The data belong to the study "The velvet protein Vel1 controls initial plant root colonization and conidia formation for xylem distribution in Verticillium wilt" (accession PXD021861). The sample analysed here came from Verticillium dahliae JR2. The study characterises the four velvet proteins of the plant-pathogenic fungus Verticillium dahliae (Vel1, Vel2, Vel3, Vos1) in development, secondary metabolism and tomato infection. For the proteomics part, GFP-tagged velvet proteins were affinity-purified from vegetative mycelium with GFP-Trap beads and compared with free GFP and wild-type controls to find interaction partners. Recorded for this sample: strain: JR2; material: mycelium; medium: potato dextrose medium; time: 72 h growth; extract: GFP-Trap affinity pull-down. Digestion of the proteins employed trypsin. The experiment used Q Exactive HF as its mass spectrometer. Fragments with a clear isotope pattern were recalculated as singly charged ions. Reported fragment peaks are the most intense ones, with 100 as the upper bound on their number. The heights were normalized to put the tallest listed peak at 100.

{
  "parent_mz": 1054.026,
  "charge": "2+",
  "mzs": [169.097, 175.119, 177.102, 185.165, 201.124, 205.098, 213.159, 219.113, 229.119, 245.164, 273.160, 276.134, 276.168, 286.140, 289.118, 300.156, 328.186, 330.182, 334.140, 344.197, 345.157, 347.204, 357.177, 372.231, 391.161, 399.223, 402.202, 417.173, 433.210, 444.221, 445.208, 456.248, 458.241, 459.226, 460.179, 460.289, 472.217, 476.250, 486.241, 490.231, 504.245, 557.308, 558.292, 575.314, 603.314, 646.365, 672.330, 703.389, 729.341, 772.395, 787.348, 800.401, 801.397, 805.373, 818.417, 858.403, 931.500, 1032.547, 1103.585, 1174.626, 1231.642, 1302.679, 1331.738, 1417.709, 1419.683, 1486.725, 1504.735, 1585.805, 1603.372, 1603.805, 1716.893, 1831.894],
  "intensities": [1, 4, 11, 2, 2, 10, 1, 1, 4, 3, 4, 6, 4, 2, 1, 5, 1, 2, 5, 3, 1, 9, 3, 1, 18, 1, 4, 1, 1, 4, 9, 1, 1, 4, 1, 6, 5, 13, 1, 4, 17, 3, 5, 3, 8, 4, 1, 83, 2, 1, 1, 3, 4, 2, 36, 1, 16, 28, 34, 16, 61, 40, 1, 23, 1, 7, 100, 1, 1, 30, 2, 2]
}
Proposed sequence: GFADLVSDAGAATLN[+0.9840]GWLATR
P(correct): 99%
Mods: deamidation on N15; Elemental formula: C93H143N25O31; Calculated mass: 2106.0382 Da; Explained intensity: 90%; Backbone bonds with an ion: 19 of 20; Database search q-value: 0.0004; Organism: Verticillium dahliae; Precursor neutral mass: 2106.037 Da; Order not fixed by the main ion series: G1-F2
Ions assigned: 175.12 y1, 276.17 y2, 347.20 y3, 460.29 y4, 646.37 y5, 703.39 y6, 818.42 y7, 931.50 y8, 1032.55 y9, 1103.59 y10, 1174.63 y11, 1231.64 y12, 1302.68 y13, 1417.71 y14, 1504.74 y15, 1603.81 y16, 1716.89 y17, 205.10 b2, 276.13 b3, 391.16 b4, 504.25 b5, 603.31 b6, 805.37 b8, 1831.89 b19, 800.40 y7-18, 801.40 y7-17, 1486.73 y15-18, 1585.81 y16-18, 672.33 b7-18, 858.40 b9-18, 177.10 a2, 476.25 a5, 185.17 int. LV-28, 201.12 int. DL-28, 213.16 int. LV, 219.11 int. FA, 229.12 int. DL, 286.14 int. LN[+0.9840]G, 300.16 int. ADL, 328.19 int. DLV, 334.14 int. FAD, 399.22 int. ADLV, 472.22 int. LN[+0.9840]GW